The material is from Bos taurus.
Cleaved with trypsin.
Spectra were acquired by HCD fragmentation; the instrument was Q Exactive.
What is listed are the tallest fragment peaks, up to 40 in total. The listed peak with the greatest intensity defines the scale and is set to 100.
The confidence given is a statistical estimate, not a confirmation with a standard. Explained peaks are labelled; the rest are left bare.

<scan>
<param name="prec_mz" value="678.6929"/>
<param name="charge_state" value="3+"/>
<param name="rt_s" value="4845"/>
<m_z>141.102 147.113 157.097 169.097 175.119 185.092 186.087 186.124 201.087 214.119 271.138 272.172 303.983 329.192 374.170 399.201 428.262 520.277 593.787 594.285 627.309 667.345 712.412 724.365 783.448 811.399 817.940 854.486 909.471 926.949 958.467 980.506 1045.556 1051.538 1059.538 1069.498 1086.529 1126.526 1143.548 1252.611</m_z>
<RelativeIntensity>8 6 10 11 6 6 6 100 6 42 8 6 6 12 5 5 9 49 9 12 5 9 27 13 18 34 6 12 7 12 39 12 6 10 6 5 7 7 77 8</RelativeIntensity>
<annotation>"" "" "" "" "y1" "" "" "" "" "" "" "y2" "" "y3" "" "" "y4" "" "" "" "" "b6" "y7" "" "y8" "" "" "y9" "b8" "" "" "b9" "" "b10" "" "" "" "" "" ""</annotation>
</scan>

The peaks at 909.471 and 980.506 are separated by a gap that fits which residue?
Gap of 71.035 observed, consistent with residue mass 71.037 for alanine (A).

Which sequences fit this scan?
{"DTVITHELAAEAAGNLVGPR": "secure"}
Probably co-isolated: NVGQFSGFPFEK (2+), giving 147.113 (y1) | 214.119 (b2) | 271.138 (b3) | 399.201 (b4) | 520.277 (y4) | 724.365 (y6) | 811.399 (y7) | 958.467 (y8) | 1086.529 (y9) | 1143.548 (y10)